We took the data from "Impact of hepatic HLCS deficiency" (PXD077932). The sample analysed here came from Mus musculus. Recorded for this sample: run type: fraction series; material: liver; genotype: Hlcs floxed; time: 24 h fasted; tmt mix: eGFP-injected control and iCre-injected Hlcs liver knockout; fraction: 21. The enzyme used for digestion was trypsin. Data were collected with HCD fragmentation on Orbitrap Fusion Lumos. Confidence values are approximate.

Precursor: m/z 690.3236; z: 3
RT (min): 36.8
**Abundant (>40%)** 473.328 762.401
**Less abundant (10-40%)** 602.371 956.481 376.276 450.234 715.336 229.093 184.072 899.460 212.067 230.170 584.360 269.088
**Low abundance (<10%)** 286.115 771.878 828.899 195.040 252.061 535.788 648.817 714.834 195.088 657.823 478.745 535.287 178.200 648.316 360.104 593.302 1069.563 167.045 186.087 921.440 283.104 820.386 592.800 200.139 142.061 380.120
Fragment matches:
376.276: y1 +K(+229.16)
473.328: y2 +P
602.371: y3 +E
762.401: y4 +C(+57.02)
899.460: y5 +H
450.234: y5^2
956.481: y6 +G
478.745: y6^2
1069.563: y7 +L
535.287: y7^2
592.800: y8^2 +D
714.834: y10^2 +DE
229.093: b2 +NN
286.115: b3 +G
584.360: y3-H2O
648.316: y9-H2O^2
212.067: b2-NH3
269.088: b3-NH3
186.087: int GQ
195.088: int GH
360.104: int DED
230.170: intact tag
535.788: y7^2 13C
593.302: y8^2 13C
648.817: y9-H2O^2 13C
Suggested sequence: NNGQNLDEDLGHC(+57.02)EPK(+229.16) [confident]
Modified residues: carbamidomethylation on C13 and a TMT 6/10/11-plex tag on K16
Elemental formula: C81[13C]4H134N25[15N]O32S
Precursor mass error: +0.3 ppm
Source protein: GrpE protein homolog 1, mitochondrial (Grpel1, Q99LP6)
Residues: 35-50
Species: Mus musculus
Observed mass: 2067.949 Da
Order taken from the database: Q4-L6, D7-E8